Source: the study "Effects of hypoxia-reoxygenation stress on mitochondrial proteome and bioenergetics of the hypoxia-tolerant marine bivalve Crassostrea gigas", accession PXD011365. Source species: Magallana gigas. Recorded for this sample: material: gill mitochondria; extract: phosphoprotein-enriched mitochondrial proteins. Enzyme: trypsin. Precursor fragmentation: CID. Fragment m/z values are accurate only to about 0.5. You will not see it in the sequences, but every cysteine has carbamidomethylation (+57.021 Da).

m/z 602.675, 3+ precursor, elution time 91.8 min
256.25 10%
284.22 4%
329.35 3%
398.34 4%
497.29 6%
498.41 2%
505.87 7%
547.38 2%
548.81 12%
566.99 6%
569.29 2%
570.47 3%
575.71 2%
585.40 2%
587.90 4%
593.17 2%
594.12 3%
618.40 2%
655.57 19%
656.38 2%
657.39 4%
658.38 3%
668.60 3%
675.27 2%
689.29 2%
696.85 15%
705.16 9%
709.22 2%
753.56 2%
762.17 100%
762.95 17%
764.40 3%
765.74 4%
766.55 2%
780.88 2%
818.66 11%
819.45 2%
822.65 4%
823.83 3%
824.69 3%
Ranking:
1. ALVNALKTVTYEGLTGR [probable, 85%]
Calculated mass: 1805.0047 Da | Explained intensity: 48% | Bond coverage: 4 of 16 | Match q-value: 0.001 | Residues whose order the peaks leave open: A1-V3, A5-K7, T8-Y11, E12-R17
Fragment ions:
548.81	y10++
705.16	y13++
762.17	y14++
284.22	b3
587.90	b11++
256.25	a3